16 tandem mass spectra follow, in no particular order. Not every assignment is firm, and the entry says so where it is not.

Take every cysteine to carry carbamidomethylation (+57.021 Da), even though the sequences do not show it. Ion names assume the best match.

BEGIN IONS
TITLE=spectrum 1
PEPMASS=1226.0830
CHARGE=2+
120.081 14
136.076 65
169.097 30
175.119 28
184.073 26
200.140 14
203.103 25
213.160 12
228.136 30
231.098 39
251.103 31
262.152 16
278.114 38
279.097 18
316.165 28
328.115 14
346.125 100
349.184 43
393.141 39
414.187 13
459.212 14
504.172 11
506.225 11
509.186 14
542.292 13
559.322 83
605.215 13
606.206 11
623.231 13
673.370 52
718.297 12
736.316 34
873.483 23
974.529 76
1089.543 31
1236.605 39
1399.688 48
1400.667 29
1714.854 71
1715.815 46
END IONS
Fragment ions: 175.119 y(1) +R; 262.152 y(2) +S; 349.184 y(3) +S; 559.322 y(5) +PI; 673.370 y(6) +N; 873.483 y(8) +SI; 974.529 y(9) +T; 1089.543 y(10) +D; 1399.688 y(12) +YF; 1714.854 y(15) +PAF; 231.098 b(2) +TE; 346.125 b(3) +D; 509.186 b(4) +Y; 623.231 b(5) +N; 736.316 b(6) +L; 542.292 y(5)-17; 328.115 b(3)-18; 605.215 b(5)-18; 606.206 b(5)-17; 718.297 b(6)-18; 203.103 a(2); 169.097 int(PA); 200.140 int(NL-28); 228.136 int(NL); 251.103 int(DY-28); 278.114 int(YN); 279.097 int(DY); 316.165 int(PAF); 393.141 int(DYN); 506.225 int(DYNL); 120.081 F immonium; 136.076 Y immonium
Top candidate: TEDYNLPAFYFDTSINPISSR as its M+1 isotope
Est. probability: 99%
Matched intensity: 85%
From protein: Pre-mRNA processing splicing factor 8 (NCU07832, Q7SBD3)
Taxon: Neurospora crassa
Residues the ladder does not order: T1-E2, P7-F9, Y10-F11, S14-I15, P17-I18

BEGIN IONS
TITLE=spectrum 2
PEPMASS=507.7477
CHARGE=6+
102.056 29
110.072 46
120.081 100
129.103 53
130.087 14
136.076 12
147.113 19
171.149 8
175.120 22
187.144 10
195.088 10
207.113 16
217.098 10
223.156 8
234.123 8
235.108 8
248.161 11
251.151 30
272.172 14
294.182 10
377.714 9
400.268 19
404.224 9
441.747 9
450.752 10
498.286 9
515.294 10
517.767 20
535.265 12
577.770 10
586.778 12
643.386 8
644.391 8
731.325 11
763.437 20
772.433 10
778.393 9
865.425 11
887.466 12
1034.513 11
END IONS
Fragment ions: 175.120 y(1) +R; 272.172 y(2) +P; 400.268 y(3) +K; 515.294 y(4) +D; 643.386 y(5) +K; 772.433 y(6) +E; 887.466 y(7) +D; 517.767 y(8)^2 +F; 586.778 b(12)^2; 377.714 y(6)-18^2; 577.770 b(12)-18^2; 195.088 int(GH); 207.113 int(SF-28); 217.098 int(SF-18); 235.108 int(SF); 102.056 E immonium; 110.072 H immonium; 120.081 F immonium; 644.391 y(5)+i
Top candidate: IDGHQVGHPSGSFTEENTIFDEKDKPR as its M+1 isotope
Est. probability: 85%
Matched intensity: 56%
From protein: RCC1-like domain-containing protein (NCU05513, Q7S6S6)
Taxon: Neurospora crassa
Residues the ladder does not order: I1-S12, F13-I19

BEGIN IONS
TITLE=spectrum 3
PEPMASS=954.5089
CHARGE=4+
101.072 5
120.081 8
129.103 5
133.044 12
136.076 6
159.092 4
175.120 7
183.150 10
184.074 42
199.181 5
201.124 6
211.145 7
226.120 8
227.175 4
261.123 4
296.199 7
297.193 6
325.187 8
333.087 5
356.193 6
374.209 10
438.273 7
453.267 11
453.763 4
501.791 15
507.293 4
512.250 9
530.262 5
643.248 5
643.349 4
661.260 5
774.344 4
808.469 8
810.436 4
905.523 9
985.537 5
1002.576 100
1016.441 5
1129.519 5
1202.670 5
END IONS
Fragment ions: 175.120 y(1) +R; 808.469 y(7); 905.523 y(8) +P; 453.267 y(8)^2; 1002.576 y(9) +P; 501.791 y(9)^2; 1202.670 y(11) +SL; 333.087 b(3) +DGC; 661.260 b(6) +QSL; 774.344 b(7) +I; 1016.441 b(9) +NQ; 1129.519 b(10) +L; 985.537 y(9)-17; 643.248 b(6)-18; 183.150 int(PI-28); 199.181 int(LI-28); 201.124 int(SL); 211.145 int(PI); 226.120 int(PQ); 227.175 int(LI); 325.187 int(PAGV); 356.193 int(INQ); 438.273 int(PAGVL); 101.072 Q immonium; 133.044 C(cam) immonium
Top candidate: DGCQSLINQLLTACPISSTPAGVLLSLPPPQTPLPR as its M+3 isotope
Est. probability: 90%
Matched intensity: 68%
From protein: Ribosome biogenesis regulatory protein (NCU08121, Q7SD05)
Taxon: Neurospora crassa
Residues the ladder does not order: D1-C3, Q4-L6, N8-Q9, L11-L25, S26-L27, P30-P35

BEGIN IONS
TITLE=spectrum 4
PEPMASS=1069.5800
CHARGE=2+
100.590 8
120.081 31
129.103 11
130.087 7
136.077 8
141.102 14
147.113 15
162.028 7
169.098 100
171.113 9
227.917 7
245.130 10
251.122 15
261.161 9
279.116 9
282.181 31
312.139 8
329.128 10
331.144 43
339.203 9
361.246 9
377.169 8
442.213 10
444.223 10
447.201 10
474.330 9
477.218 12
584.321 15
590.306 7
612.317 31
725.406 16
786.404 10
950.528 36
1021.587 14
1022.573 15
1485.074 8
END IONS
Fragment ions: 147.113 y(1) +K; 361.246 y(3) +TL; 474.330 y(4) +L; 950.528 y(8); 1021.587 y(9) +A; 279.116 b(2) +MF; 447.201 b(4) +PA; 129.103 y(1)-18; 130.087 y(1)-17; 251.122 a(2); 282.181 int(PAI); 331.144 int(ICG); 442.213 int(PAIC); 477.218 int(PTMF); 590.306 int(PTMFL); 612.317 int(PAICGI); 120.081 F immonium
Top candidate: MFPAICGILLAPTMFLTLK as its M+1 isotope
Est. probability: 90%
Matched intensity: 51%
From protein: dolichyl-phosphate-mannose--protein mannosyltransferase (NCU01912, V5IRE4)
Taxon: Neurospora crassa
Residues the ladder does not order: M1-F2, P3-A4, I5-L10, P12-F15, T17-L18

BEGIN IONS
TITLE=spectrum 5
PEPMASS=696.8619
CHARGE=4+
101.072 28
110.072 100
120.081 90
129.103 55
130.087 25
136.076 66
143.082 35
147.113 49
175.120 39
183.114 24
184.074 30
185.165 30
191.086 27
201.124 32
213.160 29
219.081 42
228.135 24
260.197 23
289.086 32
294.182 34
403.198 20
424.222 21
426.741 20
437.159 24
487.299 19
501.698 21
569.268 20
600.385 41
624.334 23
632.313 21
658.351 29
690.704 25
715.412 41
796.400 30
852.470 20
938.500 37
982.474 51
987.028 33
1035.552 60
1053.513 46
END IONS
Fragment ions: 175.120 y(1) +R; 487.299 y(4) +LAQ; 600.385 y(5) +I; 715.412 y(6) +D; 852.470 y(7) +H; 426.741 y(7)^2; 938.500 y(16)^2; 987.028 y(17)^2 +P; 658.351 y(17)^3; 1035.552 y(18)^2 +P; 690.704 y(18)^3; 219.081 b(2) +SM; 191.086 a(2); 424.222 int(PPTQ); 101.072 Q immonium; 110.072 H immonium
Top candidate: SMAPPTQPPPMTRPEQALHDILAQR as its M+2 isotope
Est. probability: 90%
Matched intensity: 41%
From protein: Uncharacterized protein (NCU07685, Q7S9L7)
Taxon: Neurospora crassa
Residues the ladder does not order: S1-M2, A3-Q7, P10-L18, L22-Q24

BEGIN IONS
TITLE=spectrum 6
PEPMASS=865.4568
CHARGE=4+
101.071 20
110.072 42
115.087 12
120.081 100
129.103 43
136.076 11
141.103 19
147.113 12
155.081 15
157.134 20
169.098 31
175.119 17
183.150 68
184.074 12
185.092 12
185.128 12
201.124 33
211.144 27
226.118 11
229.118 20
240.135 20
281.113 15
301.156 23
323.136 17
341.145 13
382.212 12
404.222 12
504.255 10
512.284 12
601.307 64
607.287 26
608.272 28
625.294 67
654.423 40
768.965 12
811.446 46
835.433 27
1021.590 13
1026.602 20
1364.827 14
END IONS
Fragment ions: 147.113 y(1) +K; 654.423 y(6); 1026.602 y(9) +PFQ; 1364.827 y(12) +PLK; 625.294 b(7); 835.433 b(9) +PI; 129.103 y(1)-18; 607.287 b(7)-18; 608.272 b(7)-17; 226.118 int(PAG); 101.071 Q immonium; 110.072 H immonium; 120.081 F immonium
Top candidate: TPAGPSNPIPSSS(+79.97)PAFATPVHPLKPFQPPVLTK as its M+1 isotope
Est. probability: 30%
Also possible: TPAGPSNPIPSSSPAFAT(+79.97)PVHPLKPFQPPVLTK as its M+1 isotope (confidence 15%); TPAGPSNPIPSS(+79.97)SPAFATPVHPLKPFQPPVLTK as its M+1 isotope (confidence 5%); TPAGPSNPIPS(+79.97)SSPAFATPVHPLKPFQPPVLTK as its M+1 isotope (confidence 5%)

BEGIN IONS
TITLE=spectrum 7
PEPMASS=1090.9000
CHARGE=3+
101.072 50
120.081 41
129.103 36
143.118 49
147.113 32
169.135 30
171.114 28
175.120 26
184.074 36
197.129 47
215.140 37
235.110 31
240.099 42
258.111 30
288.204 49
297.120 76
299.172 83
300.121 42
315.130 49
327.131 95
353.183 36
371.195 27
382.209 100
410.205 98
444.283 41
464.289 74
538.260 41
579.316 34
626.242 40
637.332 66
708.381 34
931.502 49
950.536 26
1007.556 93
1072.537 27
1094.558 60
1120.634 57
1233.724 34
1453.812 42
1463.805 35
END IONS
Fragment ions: 147.113 y(1) +K; 464.289 y(4) +LGF; 579.316 y(5) +D; 950.536 y(9); 1007.556 y(10) +G; 1120.634 y(11) +I; 1233.724 y(12) +I; 1463.805 y(14) +TE; 931.502 y(18)^2; 1094.558 y(21)^2 +PND; 258.111 b(2) +EQ; 315.130 b(3) +G; 129.103 y(1)-18; 240.099 b(2)-18; 297.120 b(3)-18; 410.205 b(4)-18; 538.260 b(5)-18; 637.332 b(6)-18; 143.118 int(GI-28); 171.114 int(GI); 299.172 int(QGI); 300.121 int(DPS); 327.131 int(PND); 626.242 int(PNDPSD); 101.072 Q immonium; 120.081 F immonium
Top candidate: EQGIQVALLEPNDPSDVTEIIGSGKVDLGFK as its M+2 isotope
Est. probability: 85%
Matched intensity: 71%
From protein: 4-amino-5-hydroxymethyl-2-methylpyrimidine phosphate synthase (nmt-1, A7UXC1)
Taxon: Neurospora crassa
Residues the ladder does not order: E1-Q2, I4-E10, P11-D13, P14-V17, T18-E19, S23-V26, L28-F30

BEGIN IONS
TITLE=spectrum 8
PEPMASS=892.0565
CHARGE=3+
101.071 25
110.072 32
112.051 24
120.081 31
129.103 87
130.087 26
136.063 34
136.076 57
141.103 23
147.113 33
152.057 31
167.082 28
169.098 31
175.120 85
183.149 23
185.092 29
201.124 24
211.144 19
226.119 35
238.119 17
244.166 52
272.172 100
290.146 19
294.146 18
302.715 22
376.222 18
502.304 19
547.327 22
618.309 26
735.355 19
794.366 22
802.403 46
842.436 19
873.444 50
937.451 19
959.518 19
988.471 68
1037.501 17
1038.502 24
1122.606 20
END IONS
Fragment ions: 175.120 y(1) +R; 290.146 y(2) +D; 502.304 y(4) +LV; 802.403 y(7) +GNE; 873.444 y(8) +A; 988.471 y(9) +D; 618.309 b(6); 101.071 Q immonium; 136.076 Y immonium
Top candidate: SSSDKLTYAQS(+79.97)GVS(+79.97)IDAGNELVDR as its M+2 isotope
Est. probability: 25%
Also possible: SSSDKLT(+79.97)YAQSGVS(+79.97)IDAGNELVDR as its M+2 isotope (confidence 15%); SSSDKLTY(+79.97)AQSGVS(+79.97)IDAGNELVDR as its M+2 isotope (confidence 10%); SSSDKLT(+79.97)YAQS(+79.97)GVSIDAGNELVDR as its M+2 isotope (confidence 5%)

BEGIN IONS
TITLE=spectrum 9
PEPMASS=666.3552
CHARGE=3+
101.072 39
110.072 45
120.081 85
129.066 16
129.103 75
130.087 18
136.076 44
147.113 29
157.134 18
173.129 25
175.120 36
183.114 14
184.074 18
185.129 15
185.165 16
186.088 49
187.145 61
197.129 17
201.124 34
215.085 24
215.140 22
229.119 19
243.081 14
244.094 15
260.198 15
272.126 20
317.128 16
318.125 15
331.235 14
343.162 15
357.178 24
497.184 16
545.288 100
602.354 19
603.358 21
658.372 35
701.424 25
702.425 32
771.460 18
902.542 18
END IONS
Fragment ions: 175.120 y(1) +R; 545.288 y(4) +PLC; 658.372 y(5) +L; 771.460 y(6) +L; 229.119 b(2) +LD; 357.178 b(3) +Q; 318.125 y(2)-17; 201.124 a(2); 101.072 Q immonium; 110.072 H immonium; 120.081 F immonium
Top candidate: LDQIAAHFNNTLLPLCR as its M+1 isotope
Est. probability: 85%
Matched intensity: 39%
From protein: BAG domain-containing protein (NCU01220, Q1K829)
Taxon: Neurospora crassa
Residues the ladder does not order: L1-D2, I4-T11, P14-C16

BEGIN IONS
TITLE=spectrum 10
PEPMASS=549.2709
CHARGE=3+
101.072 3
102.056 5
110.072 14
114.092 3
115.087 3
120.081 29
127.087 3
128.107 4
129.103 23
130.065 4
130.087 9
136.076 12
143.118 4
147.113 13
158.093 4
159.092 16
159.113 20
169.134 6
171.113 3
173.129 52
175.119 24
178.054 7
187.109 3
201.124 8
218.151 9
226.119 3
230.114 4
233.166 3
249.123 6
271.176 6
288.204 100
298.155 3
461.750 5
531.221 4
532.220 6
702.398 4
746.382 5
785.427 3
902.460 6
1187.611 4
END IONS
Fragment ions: 147.113 y(1) +K; 218.151 y(2) +A; 702.398 y(6); 201.124 b(2) +SI; 129.103 y(1)-18; 130.087 y(1)-17; 785.427 y(7)-64; 173.129 a(2); 101.072 Q immonium; 102.056 E immonium; 110.072 H immonium; 159.092 W immonium
Top candidate: SIEESIHM(+15.99)GQWLAK as its M+1 isotope
Est. probability: 65%

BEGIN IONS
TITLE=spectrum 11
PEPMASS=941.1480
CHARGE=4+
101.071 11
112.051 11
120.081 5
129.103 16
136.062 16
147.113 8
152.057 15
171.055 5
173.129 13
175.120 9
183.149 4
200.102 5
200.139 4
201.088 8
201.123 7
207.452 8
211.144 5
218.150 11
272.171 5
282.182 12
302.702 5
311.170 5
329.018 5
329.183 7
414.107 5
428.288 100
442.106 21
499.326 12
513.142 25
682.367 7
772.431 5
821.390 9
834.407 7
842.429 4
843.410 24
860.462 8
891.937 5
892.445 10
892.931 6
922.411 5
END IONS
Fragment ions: 147.113 y(1) +K; 201.123 b(2) +SL; 329.183 b(3) +Q; 129.103 y(1)-18; 311.170 b(3)-18; 173.129 a(2); 101.071 Q immonium
Top candidate: SLQAGIGGIGGSGGAGCGHTTSTS(+79.97)NGGERDDGMNGNNMK as its M+2 isotope
Est. probability: 10%
Also possible: SLQAGIGGIGGSGGAGCGHTTS(+79.97)TSNGGERDDGMNGNNMK as its M+2 isotope (confidence 10%); SLQAGIGGIGGS(+79.97)GGAGCGHTTSTSNGGERDDGMNGNNMK as its M+2 isotope (confidence 10%); SLQAGIGGIGGSGGAGCGHT(+79.97)TSTSNGGERDDGMNGNNMK as its M+2 isotope (confidence 5%)

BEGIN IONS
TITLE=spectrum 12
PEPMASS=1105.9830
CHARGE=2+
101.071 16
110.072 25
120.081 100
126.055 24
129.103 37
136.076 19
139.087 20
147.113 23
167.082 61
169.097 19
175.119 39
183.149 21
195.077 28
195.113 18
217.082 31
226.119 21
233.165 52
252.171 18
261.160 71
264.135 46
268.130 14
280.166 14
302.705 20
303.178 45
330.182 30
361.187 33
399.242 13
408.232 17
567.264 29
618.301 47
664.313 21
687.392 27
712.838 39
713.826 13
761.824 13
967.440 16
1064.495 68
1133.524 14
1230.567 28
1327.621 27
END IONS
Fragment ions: 175.119 y(1) +R; 303.178 y(2) +Q; 618.301 y(4) +WE; 967.440 y(7) +PHD; 1064.495 y(8) +P; 761.824 y(12)^2; 261.160 b(2) +LF; 408.232 b(3) +F; 1133.524 y(9)-98; 567.264 y(9)-98^2; 1230.567 y(10)-98; 1327.621 y(11)-98; 664.313 y(11)-98^2; 712.838 y(12)-98^2; 687.392 b(6)-98; 233.165 a(2); 195.113 int(PP); 101.071 Q immonium; 110.072 H immonium; 120.081 F immonium
Top candidate: LFFIS(+79.97)PPPS(+79.97)PPHDWEQR as its M+1 isotope
Est. probability: 99%
Matched intensity: 59%
From protein: Calcineurin binding protein (NCU01504, Q1K5K7)
Taxon: Neurospora crassa
Residues the ladder does not order: L1-F2, I4-S5, P6-S9, P11-D13, W14-E15

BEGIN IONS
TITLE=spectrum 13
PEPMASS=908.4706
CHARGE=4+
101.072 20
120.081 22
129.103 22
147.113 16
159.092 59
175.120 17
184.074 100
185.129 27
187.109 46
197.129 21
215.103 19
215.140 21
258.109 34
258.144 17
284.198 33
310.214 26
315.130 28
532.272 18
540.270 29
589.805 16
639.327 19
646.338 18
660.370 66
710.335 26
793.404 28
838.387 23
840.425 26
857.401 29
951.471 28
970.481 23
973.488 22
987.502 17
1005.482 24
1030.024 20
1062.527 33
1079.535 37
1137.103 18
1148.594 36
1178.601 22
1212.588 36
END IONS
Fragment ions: 147.113 y(1) +K; 660.370 y(5); 1005.482 y(17)^2; 215.103 b(2) +DV; 838.387 b(7); 951.471 b(8) +L; 1079.535 b(9) +Q; 540.270 b(9)^2; 1178.601 b(10) +V; 589.805 b(10)^2; 646.338 b(11)^2 +L; 129.103 y(1)-18; 258.144 y(2)-18; 973.488 y(17)-64^2; 187.109 a(2); 101.072 Q immonium; 120.081 F immonium
Top candidate: DVMQNHLLQVLTLLAM(+15.99)ERPISFSAEDIRDEK as its M+3 isotope
Est. probability: 90%
Matched intensity: 39%
From protein: Glucose-6-phosphate 1-dehydrogenase (NCU09111, Q7RV86)
Taxon: Neurospora crassa
Residues the ladder does not order: D1-V2, M3-L7, T12-L14, A15-D26, I27-E30

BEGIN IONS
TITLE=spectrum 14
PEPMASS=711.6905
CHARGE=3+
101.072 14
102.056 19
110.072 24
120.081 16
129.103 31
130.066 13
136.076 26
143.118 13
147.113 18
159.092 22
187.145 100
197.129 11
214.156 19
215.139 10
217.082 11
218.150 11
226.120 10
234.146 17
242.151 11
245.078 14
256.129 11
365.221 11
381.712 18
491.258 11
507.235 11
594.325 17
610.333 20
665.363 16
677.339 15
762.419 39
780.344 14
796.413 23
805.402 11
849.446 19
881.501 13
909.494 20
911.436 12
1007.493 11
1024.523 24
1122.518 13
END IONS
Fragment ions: 147.113 y(1) +K; 218.150 y(2) +A; 365.221 y(3) +F; 594.325 y(6) +SAA; 665.363 y(7) +A; 762.419 y(8) +P; 381.712 y(8)^2; 849.446 y(9) +S; 610.333 b(6); 796.413 b(7) +W; 909.494 b(8) +L; 1024.523 b(9) +D; 129.103 y(1)-18; 1007.493 b(9)-17; 143.118 a(2); 881.501 a(8); 217.082 int(ES); 245.078 int(DE); 256.129 int(SPA); 102.056 E immonium; 120.081 F immonium; 159.092 W immonium
Top candidate: LGGRPEWLDEESPASAAFAK as its M+2 isotope
Est. probability: 99%
Matched intensity: 54%
From protein: PDCD2 C terminal domain-containing protein (NCU09708, Q7S2R8)
Taxon: Neurospora crassa
Residues the ladder does not order: L1-E6, S15-A17

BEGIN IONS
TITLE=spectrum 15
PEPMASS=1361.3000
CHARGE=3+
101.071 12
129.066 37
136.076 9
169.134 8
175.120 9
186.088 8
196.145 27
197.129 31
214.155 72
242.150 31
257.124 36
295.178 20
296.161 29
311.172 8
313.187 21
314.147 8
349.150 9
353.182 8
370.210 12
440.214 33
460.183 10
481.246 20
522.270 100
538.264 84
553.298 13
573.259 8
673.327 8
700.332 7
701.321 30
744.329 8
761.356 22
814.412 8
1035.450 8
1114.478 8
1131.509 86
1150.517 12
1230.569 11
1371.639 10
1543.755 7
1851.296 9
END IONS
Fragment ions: 761.356 y(6); 1131.509 y(10); 1230.569 y(11) +V; 242.150 b(2) +QI; 313.187 b(3) +A; 370.210 b(4) +G; 744.329 y(6)-17; 1114.478 y(10)-17; 295.178 b(3)-18; 296.161 b(3)-17; 353.182 b(4)-17; 481.246 b(5)-17; 538.264 b(6)-17; 700.332 b(7)-18; 701.321 b(7)-17; 814.412 b(8)-17; 101.071 a(1); 214.155 a(2); 129.066 int(AG); 169.134 int(VP-28); 186.088 int(GQ); 197.129 int(VP); 257.124 int(AGQ); 314.147 int(AGQG); 349.150 int(QGY); 136.076 Y immonium
Top candidate: QIAGQGYIVAAPSSYHDFTGPEPLAYDVPGTDQGNEWK as its M+3 isotope
Est. probability: 55%

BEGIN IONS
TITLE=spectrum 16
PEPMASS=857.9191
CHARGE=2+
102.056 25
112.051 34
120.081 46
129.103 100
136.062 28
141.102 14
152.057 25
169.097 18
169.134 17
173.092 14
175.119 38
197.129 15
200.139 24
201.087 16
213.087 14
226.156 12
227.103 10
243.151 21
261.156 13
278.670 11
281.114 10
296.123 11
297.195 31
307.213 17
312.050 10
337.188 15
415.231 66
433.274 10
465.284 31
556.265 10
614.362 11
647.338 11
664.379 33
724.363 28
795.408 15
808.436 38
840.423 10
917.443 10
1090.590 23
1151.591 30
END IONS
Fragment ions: 175.119 y(1) +R; 664.379 y(6); 1151.591 y(11); 226.156 b(2) +KP; 307.213 b(3)-18; 465.284 b(5)-98; 808.436 precursor-98^2
Top candidate: KPVGT(+79.97)PSTAMPPPPTR as its M+1 isotope
Est. probability: 85%
Matched intensity: 22%
From protein: non-specific serine/threonine protein kinase (stk-6, V5IQF9)
Taxon: Neurospora crassa
Residues the ladder does not order: K1-P2, V3-T5, P6-M10, P11-T15

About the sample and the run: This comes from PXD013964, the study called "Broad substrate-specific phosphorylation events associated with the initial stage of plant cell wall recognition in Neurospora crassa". Sample species: Neurospora crassa. Digestion was done with trypsin. The measurements were made on Q Exactive.